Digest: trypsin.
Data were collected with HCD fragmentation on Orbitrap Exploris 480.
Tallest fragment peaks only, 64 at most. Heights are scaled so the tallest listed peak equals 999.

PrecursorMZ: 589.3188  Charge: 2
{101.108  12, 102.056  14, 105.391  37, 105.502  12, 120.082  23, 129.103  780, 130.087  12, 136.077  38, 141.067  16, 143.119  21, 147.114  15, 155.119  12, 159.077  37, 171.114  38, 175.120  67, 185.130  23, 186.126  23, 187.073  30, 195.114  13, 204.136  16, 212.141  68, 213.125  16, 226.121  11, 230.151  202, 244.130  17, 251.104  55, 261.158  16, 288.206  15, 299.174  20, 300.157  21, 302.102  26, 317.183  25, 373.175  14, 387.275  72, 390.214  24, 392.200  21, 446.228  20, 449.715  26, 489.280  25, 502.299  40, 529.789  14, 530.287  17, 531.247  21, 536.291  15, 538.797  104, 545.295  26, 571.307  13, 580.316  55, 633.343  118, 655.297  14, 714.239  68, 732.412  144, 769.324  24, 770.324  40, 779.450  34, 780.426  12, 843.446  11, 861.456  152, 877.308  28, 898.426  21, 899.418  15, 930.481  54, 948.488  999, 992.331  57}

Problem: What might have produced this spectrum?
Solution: TKSEVMDVLR, 99%

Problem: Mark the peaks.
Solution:
- immonium K, 101.108
- immonium E, 102.056
- y1, 175.120
- b2-H2O, 212.141
- b2-NH3, 213.125
- b2, 230.151
- y2, 288.206
- b3-H2O, 299.174
- b3-NH3, 300.157
- b3, 317.183
- y3, 387.275
- b4, 446.228
- y4, 502.299
- y9-H2O²⁺, 529.789
- y9-NH3²⁺, 530.287
- y9²⁺, 538.797
- b5, 545.295
- precursor-H2O²⁺, 580.316
- y5, 633.343
- y6, 732.412
- y7-H2O, 843.446
- y7, 861.456
- y8-H2O, 930.481
- y8, 948.488

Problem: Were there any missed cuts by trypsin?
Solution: 1 skipped, after K2.

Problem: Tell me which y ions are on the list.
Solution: y1, y2, y3, y4, y5, y6, y7, y8 and y9.